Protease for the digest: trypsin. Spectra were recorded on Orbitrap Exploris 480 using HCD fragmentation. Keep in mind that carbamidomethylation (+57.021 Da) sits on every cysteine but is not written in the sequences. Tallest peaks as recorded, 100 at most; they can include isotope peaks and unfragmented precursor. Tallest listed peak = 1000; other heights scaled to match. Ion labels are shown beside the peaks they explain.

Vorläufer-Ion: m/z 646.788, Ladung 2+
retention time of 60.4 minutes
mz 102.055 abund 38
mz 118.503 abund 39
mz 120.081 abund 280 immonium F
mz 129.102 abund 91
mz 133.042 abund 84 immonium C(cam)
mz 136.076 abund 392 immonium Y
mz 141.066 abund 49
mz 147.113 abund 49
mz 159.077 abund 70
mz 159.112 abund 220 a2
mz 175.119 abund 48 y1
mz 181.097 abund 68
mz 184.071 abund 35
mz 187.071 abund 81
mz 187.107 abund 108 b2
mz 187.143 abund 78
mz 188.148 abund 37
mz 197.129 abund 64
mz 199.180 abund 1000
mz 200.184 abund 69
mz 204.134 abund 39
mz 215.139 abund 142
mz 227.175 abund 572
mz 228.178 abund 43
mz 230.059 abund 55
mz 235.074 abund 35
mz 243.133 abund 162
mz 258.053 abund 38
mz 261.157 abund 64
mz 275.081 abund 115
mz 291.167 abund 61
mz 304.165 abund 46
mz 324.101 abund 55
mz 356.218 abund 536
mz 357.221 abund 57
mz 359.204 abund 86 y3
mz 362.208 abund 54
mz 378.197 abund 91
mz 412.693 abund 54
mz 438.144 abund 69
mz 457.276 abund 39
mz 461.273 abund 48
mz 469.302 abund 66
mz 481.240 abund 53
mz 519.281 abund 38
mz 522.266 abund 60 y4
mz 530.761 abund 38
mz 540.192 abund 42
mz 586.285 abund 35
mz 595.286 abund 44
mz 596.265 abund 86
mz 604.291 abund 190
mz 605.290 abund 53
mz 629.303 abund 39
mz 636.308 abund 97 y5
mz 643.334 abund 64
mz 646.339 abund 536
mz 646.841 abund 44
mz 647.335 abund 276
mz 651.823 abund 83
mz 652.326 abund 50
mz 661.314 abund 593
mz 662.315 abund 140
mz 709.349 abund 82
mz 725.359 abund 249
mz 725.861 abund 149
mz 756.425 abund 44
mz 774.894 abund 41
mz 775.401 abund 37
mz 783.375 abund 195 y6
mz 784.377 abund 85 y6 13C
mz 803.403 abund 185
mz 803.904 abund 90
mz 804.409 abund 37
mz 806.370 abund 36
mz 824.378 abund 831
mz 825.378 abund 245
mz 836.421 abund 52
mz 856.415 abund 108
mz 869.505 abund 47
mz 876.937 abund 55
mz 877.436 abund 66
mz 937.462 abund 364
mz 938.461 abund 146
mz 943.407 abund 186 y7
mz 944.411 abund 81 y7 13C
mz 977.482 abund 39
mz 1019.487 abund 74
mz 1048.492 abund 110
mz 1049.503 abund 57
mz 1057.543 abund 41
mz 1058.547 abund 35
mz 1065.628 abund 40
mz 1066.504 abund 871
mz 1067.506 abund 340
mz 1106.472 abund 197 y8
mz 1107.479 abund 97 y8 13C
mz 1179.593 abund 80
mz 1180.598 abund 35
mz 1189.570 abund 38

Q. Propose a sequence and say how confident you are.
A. SVYCFNYPSR
Estimated confidence: firm
Probably mixed in: IIEIYGPESSGK, 2+, precursor 646.84. Ions: y1 147.113, y2 204.134, b2 227.175, y3 291.167, b3 356.218, y4 378.197, b4 469.302, y6 604.291, y7 661.314, y8 824.378, y9 937.462, y10 1066.504, y11 1179.593